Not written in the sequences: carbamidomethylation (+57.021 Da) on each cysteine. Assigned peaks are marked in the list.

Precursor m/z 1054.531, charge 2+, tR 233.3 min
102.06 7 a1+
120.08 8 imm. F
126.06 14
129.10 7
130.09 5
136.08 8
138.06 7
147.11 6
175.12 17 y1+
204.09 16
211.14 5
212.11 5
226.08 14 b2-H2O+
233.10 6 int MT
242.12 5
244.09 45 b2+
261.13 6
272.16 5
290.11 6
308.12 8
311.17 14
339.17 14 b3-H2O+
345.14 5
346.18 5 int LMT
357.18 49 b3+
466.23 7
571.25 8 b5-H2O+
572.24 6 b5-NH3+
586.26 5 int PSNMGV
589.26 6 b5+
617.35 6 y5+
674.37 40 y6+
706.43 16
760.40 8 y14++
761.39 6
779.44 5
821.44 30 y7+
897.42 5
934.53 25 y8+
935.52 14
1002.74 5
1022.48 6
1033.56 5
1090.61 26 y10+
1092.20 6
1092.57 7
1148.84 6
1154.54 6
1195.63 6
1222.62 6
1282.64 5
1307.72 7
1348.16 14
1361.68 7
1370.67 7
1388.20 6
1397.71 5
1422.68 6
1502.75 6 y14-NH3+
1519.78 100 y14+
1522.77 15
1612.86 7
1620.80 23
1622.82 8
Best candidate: ENLMTPSNMGVIFGPTLMR [strong]
Calculated monoisotopic mass: 2107.0264 Da
Cleavages seen: 9 of 18
Protein's organism: Homo sapiens
Residues the ladder does not order: E1-N2, M4-T5, P6-M9, G10-V11, P15-M18

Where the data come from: Species sampled: Homo sapiens. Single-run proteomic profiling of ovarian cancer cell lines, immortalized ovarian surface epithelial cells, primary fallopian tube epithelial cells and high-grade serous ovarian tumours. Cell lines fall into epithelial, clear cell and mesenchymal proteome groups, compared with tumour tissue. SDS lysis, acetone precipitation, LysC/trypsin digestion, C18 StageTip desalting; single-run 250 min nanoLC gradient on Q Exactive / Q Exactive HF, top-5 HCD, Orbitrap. Conditions of this sample: material: cell line; strain: OVISE. Proteolysis was carried out with trypsin. Precursors were fragmented using HCD.